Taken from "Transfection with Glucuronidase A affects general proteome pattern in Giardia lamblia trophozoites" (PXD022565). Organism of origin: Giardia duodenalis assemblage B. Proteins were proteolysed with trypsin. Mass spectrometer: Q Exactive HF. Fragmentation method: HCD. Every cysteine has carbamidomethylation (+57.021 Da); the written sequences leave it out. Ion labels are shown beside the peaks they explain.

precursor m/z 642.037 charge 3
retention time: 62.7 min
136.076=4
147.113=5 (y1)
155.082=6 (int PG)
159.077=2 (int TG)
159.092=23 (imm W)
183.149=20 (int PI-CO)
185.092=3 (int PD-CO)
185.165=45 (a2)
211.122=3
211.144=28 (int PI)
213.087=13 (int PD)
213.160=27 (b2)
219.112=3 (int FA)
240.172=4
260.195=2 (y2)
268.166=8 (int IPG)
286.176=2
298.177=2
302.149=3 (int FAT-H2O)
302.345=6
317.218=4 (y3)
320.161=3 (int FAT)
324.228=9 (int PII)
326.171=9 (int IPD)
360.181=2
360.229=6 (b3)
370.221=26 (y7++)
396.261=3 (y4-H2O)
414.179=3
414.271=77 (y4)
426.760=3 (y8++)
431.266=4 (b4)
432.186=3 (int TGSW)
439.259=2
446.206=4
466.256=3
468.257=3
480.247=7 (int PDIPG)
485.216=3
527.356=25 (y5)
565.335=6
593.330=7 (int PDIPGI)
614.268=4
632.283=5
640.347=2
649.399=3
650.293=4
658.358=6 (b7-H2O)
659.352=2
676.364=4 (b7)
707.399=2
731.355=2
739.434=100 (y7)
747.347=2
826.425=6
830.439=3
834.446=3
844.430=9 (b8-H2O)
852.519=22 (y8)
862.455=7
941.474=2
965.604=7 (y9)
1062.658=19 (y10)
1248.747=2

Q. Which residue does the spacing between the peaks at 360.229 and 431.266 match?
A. Taking the difference yields 71.037, in agreement with alanine (A), residue mass 71.037.

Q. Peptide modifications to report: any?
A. Nope.

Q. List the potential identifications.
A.
  IVFATGSWPIIPDIPGIK - 99%